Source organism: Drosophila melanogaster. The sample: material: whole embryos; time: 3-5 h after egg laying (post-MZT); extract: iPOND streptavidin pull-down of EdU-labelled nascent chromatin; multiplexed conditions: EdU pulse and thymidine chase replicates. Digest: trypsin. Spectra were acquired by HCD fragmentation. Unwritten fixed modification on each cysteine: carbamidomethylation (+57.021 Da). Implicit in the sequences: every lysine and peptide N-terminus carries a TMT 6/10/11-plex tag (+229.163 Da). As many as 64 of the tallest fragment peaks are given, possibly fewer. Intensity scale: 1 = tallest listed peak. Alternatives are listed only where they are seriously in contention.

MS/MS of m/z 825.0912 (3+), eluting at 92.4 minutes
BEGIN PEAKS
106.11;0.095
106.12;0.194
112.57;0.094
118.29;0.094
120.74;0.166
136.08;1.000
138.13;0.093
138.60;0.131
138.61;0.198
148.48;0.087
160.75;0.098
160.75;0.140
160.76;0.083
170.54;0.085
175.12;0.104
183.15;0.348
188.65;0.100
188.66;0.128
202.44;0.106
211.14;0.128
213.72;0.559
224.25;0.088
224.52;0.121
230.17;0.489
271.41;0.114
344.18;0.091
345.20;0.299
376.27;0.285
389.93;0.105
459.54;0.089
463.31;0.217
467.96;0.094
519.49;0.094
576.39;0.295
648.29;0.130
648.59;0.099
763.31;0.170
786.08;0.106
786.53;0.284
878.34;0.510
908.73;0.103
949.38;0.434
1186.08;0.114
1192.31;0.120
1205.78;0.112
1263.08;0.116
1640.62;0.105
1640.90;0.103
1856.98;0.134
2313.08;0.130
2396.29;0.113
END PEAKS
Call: DGMDDDAYESIFVPIISK
Confidence: very strong, 99%
PTMs: only the fixed ones | Monoisotopic mass: 2472.2500 Da | Precursor mass error: +0.7 ppm | Matched intensity: 44% | Observed mass: 2472.252 Da | Order not fixed by the main ion series: G2-D4, Y8-V13, P14-I15
Peak identities: 376.27 (y1 +K); 463.31 (y2 +S); 576.39 (y3 +I); 786.53 (y5 +PI); 345.20 (b1 +D); 648.29 (b4 +GMD); 763.31 (b5 +D); 878.34 (b6 +D); 949.38 (b7 +A); 136.08 (Imm-Y); 230.17 (cleaved tag)